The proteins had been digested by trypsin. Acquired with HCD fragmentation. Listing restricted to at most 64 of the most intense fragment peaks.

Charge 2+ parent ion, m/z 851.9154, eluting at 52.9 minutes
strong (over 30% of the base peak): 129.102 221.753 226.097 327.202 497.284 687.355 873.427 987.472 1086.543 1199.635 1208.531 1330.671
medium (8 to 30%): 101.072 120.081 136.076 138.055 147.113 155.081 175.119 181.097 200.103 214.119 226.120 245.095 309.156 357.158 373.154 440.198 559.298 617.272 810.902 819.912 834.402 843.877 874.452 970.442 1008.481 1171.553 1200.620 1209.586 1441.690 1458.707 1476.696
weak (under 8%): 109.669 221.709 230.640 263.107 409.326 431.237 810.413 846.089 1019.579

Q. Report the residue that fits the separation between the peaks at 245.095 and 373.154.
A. The gap comes to 128.059. The residue that fits is glutamine (Q), residue mass 128.059.

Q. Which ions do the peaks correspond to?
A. {"101.072": "imm Q", "175.119": "y1", "181.097": "b2-CH4SO", "214.119": "VN internal", "226.120": "PQ internal", "245.095": "b2", "309.156": "b3-CH4SO", "327.202": "IVN internal", "357.158": "PQM internal", "373.154": "b3", "431.237": "y3", "440.198": "b4-CH4SO", "559.298": "y4", "617.272": "b5", "687.355": "y5", "819.912": "precursor-CH4SO 2+", "873.427": "y6", "970.442": "y7-NH3", "987.472": "y7", "1086.543": "y8", "1199.635": "y9", "1330.671": "y10", "1441.690": "y11-NH3", "1458.707": "y11"}

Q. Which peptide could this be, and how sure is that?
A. M[+15.9949]PQMIVNWQQQQR (0.99)

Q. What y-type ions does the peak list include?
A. y1, y3, y4, y5, y6, y7, y8, y9, y10 and y11.

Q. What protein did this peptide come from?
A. Large ribosomal subunit protein mL64 (GADD45GIP1, Q8TAE8), residues 128 to 140.

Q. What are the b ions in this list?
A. b2, b3 and b5.